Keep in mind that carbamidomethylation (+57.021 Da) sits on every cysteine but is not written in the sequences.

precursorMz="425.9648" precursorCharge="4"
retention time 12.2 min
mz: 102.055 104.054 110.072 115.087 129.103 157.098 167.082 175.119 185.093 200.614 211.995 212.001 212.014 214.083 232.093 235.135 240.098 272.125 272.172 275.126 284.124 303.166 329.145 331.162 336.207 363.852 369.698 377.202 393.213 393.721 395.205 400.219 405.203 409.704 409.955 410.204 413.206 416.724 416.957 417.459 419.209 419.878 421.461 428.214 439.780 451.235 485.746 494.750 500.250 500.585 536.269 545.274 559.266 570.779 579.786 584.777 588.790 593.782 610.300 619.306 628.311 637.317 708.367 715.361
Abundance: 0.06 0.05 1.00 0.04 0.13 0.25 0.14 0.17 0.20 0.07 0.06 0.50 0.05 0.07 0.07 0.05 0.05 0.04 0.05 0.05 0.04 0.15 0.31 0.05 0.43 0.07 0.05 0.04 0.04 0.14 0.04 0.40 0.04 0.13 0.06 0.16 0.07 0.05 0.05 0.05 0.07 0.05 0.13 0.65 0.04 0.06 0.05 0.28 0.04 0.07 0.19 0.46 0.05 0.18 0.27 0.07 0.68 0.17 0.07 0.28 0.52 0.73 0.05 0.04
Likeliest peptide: PSSGVPSTSDDSRRPR
Estimated probability: 0.99
Modifications: none
Monoisotopic mass: 1699.8238 Da
Share of listed intensity explained: 62%
Order taken from the database: P1-S2, S12-R14
Explained peaks:
| m/z | ion |
|---|---|
| 157.10 | a2 |
| 167.08 | b2-18 |
| 175.12 | y1 |
| 185.09 | b2 |
| 214.08 | int(SSG-18) |
| 232.09 | int(SSG) |
| 272.13 | b3 |
| 272.17 | y2 |
| 329.15 | b4 |
| 331.16 | int(SSGV) |
| 336.21 | y5^2+ |
| 363.85 | y9^3+ |
| 393.72 | y6^2+ |
| 400.22 | a5 |
| 410.20 | b5-18 |
| 421.46 | precursor-18^4+ |
| 428.21 | b5 |
| 451.24 | y7^2+ |
| 485.75 | y8-18^2+ |
| 494.75 | y8^2+ |
| 536.27 | y9-18^2+ |
| 545.27 | y9^2+ |
| 579.79 | y10-18^2+ |
| 588.79 | y10^2+ |
| 628.31 | y11-18^2+ |
| 637.32 | y11^2+ |
| 715.36 | y13^2+ |

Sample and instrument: Material from Homo sapiens was analysed. Conditions of this sample: strain: U2OS; material: cells; method: Q Exactive HF; fraction: F4. Digest: trypsin. Ion dissociation was performed by HCD.